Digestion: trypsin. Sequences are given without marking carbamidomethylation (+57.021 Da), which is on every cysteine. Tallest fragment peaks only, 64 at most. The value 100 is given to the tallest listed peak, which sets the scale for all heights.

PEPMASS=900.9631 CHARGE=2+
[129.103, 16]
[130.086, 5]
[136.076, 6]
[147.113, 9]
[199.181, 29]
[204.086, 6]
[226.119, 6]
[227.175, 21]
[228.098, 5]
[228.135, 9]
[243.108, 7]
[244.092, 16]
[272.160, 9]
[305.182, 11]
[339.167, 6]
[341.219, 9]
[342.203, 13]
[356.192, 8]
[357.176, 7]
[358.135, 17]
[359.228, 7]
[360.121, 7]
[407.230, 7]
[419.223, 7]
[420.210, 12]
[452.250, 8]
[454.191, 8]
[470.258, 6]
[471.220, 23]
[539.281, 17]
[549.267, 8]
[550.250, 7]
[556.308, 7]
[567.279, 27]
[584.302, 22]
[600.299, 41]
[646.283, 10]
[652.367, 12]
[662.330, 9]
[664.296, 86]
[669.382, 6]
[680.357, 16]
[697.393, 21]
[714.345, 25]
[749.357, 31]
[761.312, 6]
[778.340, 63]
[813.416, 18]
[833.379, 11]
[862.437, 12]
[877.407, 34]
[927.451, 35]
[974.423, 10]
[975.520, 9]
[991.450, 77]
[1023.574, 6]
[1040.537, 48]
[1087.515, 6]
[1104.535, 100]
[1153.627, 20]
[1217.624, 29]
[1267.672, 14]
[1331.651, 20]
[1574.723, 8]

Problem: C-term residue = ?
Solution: Lysine, K.

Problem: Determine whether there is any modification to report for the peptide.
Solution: Yes, oxidation on M12.

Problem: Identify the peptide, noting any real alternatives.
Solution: LLDQNLLNVNPM[+15.9949]DSAK
Estimated confidence: near certain, 99%

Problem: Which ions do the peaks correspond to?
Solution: y1-H2O 129.103, y1-NH3 130.086, y1 147.113, a2 199.181, b2 227.175, int NL 228.135, int QN 243.108, int DQ 244.092, y3 305.182, int NLL 341.219, b3 342.203, int QNL 356.192, int LDQ 357.176, int DQN 358.135, int PM[+15.9949]D 360.121, y4 420.210, b4-H2O 452.250, b4 470.258, int LDQN 471.220, a5 556.308, b5-NH3 567.279, b5 584.302, y11-H2O++ 600.299, y6-H2O 646.283, y6 664.296, b6-NH3 680.357, b6 697.393, y7-CH4SO 714.345, y7-NH3 761.312, y7 778.340, y8 877.407, y9-CH4SO 927.451, y9-NH3 974.423, y9 991.450, b9 1023.574, y10-CH4SO 1040.537, y10-NH3 1087.515, y10 1104.535, y11-CH4SO 1153.627, y11 1217.624, y12 1331.651, y14 1574.723

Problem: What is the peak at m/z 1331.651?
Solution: For m/z 1331.651, the assignment is y12: the last 12 residues (NLLNVNPMDSAK), charge 1+.

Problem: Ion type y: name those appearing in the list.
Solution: y1, y3, y4, y6, y7, y8, y9, y10, y11, y12 and y14.

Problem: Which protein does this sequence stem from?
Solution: UDP-galactose transporter (SMACR_03813, A0A8S8ZP67), residues 423 to 438.

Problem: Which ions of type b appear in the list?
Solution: b2, b3, b4, b5, b6 and b9.